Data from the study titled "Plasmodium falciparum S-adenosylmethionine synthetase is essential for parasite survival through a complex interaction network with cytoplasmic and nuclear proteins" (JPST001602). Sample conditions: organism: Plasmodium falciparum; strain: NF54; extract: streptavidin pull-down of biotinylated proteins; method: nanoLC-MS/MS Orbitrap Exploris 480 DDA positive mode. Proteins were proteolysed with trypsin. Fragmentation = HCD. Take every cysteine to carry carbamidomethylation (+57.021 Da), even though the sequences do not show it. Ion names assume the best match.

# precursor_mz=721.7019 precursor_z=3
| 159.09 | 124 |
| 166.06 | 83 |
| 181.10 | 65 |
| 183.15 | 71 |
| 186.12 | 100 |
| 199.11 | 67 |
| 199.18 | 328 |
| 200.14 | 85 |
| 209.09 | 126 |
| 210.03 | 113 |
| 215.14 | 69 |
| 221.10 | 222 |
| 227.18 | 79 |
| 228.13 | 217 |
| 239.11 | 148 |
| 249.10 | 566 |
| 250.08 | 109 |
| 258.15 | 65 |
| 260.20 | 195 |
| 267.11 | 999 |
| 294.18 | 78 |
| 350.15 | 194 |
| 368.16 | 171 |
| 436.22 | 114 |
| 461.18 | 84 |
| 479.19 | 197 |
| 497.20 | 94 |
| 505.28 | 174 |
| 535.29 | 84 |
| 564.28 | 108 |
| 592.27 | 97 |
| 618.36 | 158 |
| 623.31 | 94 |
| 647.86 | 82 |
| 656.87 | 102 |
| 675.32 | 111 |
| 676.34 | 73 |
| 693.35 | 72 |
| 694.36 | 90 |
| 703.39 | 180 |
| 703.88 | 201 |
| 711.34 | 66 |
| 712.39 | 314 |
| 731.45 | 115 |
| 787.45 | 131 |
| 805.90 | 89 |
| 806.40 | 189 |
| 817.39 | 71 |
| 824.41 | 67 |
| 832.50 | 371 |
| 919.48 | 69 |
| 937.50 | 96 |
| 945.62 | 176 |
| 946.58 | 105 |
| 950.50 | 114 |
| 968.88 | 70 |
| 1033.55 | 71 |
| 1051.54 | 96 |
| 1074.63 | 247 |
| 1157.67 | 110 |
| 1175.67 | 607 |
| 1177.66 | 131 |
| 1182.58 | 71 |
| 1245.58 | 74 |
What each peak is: 787.45 (y6), 950.50 (y7 +Y), 805.90 (y13++), 258.15 (y2-NH3), 209.09 (b2-H2O), 436.22 (b4-H2O), 535.29 (b5-H2O), 199.11 (a2)
Best match: EPINVFNGDNIYHYVLQK
Match confidence: 0.60
Next best: something else (0.40)
Observed mass: 2162.084 Da
Probably co-isolated: EHTEITILNMLK, charge 2, m/z 721.39; its peaks: 260.20 (y2), 267.11 (b2), 368.16 (b3), 497.20 (b4), 505.28 (y4), 618.36 (y5), 731.45 (y6), 824.41 (b7), 832.50 (y7), 937.50 (b8), 1051.54 (b9), 1175.67 (y10), 1182.58 (b10)